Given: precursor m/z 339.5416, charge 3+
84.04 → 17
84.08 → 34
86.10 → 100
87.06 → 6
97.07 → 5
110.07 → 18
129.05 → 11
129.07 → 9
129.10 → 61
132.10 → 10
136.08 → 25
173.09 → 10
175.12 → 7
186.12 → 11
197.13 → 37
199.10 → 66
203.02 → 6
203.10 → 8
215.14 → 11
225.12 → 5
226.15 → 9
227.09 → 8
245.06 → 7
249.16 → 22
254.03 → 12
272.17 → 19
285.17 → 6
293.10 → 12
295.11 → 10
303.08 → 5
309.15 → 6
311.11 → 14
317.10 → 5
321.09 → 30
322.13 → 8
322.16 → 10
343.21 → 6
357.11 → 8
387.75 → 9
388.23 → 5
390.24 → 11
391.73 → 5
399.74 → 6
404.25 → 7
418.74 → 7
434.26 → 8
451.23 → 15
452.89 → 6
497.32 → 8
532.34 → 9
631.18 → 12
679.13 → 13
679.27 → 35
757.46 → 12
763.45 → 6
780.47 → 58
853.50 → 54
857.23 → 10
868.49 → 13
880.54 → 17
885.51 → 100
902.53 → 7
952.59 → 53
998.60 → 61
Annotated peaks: b8 885.51 | immonium L/I 86.10 | b7-H2O 780.47 | immonium K-NH3 84.08 | immonium E-H2O 84.04 | b8-NH3 868.49 | y7-NH3 757.46 | a2 215.14 | y1 132.10 | y5 532.34 | y7++ 387.75 | b8-H2O++ 434.26 | y4 404.25 | b7++ 399.74 | immonium N 87.06 | b2-H2O 225.12
Best candidate: EINKKGKSL
Conf.: firm
PTMs: none
Molecular formula: C44H81N13O14
Bond coverage: 5 of 8
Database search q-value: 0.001
Protein match: E3 ubiquitin-protein ligase TRIM33 (TRIM33, Q9UPN9)
Protein's organism: Homo sapiens
Order taken from the database: E1-I2, N3-K4, G6-K7

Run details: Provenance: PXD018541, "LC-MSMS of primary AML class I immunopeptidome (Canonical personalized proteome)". Sample species: Homo sapiens. Sample conditions: material: leukemic blasts; clinical group: acute myeloid leukemia; extract: MHC class I peptides. The workflow contained no protease digestion step. The mass spectrometer was Q Exactive HF.